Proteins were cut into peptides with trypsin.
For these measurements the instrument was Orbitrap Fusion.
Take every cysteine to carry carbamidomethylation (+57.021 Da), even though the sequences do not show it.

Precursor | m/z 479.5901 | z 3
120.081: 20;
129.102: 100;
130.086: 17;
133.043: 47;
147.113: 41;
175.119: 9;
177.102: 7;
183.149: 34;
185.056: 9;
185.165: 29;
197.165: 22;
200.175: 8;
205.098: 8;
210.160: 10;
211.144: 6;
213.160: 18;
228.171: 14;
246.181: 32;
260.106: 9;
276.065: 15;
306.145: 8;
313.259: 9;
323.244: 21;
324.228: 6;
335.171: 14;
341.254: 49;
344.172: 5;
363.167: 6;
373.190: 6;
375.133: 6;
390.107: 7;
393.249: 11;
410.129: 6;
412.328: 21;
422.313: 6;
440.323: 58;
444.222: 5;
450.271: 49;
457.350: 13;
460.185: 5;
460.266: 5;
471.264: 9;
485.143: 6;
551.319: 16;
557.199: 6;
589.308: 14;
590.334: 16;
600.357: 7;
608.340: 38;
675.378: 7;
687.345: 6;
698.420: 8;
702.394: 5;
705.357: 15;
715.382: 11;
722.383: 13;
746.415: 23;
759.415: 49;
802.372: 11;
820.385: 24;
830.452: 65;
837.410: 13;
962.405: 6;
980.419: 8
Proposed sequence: KVIVCDNGTGFVK
Estimated confidence: 99%
Close rivals: none close
PTMs: only the fixed ones
Molecular formula: C63H105N17O19S
Theoretical neutral mass: 1435.7493 Da
Explained intensity: 70%
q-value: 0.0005
Residues the ladder does not order: K1-V2
Assignments:
120.081  immonium F
129.102  y1-H2O+
130.086  y1-NH3+
133.043  immonium C(cam)
147.113  y1+
177.102  int(GF-CO)
185.165  int(VI-CO)
200.175  a2+
205.098  int(GF)
210.160  b2-H2O+
211.144  b2-NH3+
213.160  int(VI)
228.171  b2+
246.181  y2+
260.106  int(VC)
276.065  int(CD)
306.145  int(TGF)
313.259  a3+
323.244  b3-H2O+
324.228  b3-NH3+
341.254  b3+
363.167  int(GTGF)
373.190  int(IVC)
375.133  int(VCD)
390.107  int(CDN)
393.249  y3+
412.328  a4+
422.313  b4-H2O+
440.323  b4+
450.271  y4+
551.319  y5+
590.334  y6-H2O+
600.357  b5+
608.340  y6+
705.357  y7-NH3+
715.382  b6+
722.383  y7+
820.385  y8-NH3+
837.410  y8+
980.419  y9-NH3+